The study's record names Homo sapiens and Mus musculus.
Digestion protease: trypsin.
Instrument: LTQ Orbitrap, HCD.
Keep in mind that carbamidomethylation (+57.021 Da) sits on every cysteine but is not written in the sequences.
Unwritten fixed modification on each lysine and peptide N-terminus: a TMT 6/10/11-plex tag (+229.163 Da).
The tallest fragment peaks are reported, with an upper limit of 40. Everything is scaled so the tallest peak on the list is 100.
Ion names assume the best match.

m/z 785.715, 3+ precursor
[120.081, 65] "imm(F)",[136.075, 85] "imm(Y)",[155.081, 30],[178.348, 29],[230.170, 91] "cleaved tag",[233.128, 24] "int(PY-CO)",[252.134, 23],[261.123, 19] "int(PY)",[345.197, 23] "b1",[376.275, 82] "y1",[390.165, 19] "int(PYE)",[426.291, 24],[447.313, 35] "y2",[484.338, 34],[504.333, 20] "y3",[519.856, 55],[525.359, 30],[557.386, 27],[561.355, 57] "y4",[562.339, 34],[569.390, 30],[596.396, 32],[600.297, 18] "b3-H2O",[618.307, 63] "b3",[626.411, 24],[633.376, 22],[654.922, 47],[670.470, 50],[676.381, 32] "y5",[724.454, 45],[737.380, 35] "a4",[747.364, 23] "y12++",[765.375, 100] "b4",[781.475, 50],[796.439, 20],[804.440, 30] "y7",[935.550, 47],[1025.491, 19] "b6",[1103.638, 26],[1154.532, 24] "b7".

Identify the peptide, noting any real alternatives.
#1 DWSFPYEFSYGADGGAK	very high, 99%

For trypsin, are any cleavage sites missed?
No, none.

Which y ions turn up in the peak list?
y1, y2, y3, y4, y5, y7 and y12.

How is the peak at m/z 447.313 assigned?
The identity of the m/z 447.313 peak is y2: the last 2 residues (AK), charge 1+.